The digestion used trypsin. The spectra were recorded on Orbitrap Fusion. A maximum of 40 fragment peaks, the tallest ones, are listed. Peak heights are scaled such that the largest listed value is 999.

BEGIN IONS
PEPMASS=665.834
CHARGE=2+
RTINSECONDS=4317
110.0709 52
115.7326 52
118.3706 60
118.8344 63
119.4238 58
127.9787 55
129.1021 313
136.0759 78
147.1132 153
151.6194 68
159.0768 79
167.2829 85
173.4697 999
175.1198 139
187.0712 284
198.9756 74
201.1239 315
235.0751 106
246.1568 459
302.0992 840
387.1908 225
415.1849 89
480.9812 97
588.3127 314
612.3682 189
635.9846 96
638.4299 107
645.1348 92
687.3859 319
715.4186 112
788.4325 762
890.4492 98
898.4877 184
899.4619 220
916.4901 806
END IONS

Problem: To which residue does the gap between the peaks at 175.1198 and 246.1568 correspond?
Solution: The residue mass of alanine (A) is 71.0371, which matches the gap of 71.0370.

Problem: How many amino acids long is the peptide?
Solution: 12 residues.

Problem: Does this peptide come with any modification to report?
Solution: No, there is none to report.

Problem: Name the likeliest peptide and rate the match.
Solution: GEDIQTVNIDAR
Confidence: 99%

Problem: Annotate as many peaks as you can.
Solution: 159.0768 = a2, 175.1198 = y1, 187.0712 = b2, 201.1239 = internal TV, 246.1568 = y2, 302.0992 = b3, 387.1908 = a4, 415.1849 = b4, 588.3127 = y5, 687.3859 = y6, 788.4325 = y7, 898.4877 = y8-H2O, 899.4619 = y8-NH3, 916.4901 = y8

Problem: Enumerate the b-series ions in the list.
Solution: b2, b3 and b4.

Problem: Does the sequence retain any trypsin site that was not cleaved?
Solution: No, none.

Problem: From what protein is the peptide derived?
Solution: Sickle tail protein homolog (KIAA1217, Q5T5P2), residues 1408 to 1419.